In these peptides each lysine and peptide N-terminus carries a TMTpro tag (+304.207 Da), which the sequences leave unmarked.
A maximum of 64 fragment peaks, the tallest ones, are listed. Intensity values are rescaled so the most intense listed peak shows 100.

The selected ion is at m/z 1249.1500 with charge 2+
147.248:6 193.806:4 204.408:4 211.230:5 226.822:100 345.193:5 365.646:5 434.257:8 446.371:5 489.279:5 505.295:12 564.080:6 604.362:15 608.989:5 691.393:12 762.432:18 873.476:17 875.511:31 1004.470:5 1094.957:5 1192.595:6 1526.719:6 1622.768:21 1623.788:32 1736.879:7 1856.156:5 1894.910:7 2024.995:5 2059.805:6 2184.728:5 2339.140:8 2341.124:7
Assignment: EAVSALPGFEFGDIAAENLSR 90%
Error: +1.3 ppm
Intensity explained: 37%
Bonds covered: 9 of 20
Stretches of unproven order: P7-E10, F11-D13, I14-E17, N18-R21
Fragment annotation:
489.28  y4
873.48  y8
1192.60  y11
1622.77  y15
434.26  b1
505.30  b2
604.36  b3
691.39  b4
762.43  b5
875.51  b6

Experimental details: The sample was digested using trypsin. Acquired on Orbitrap Fusion Lumos.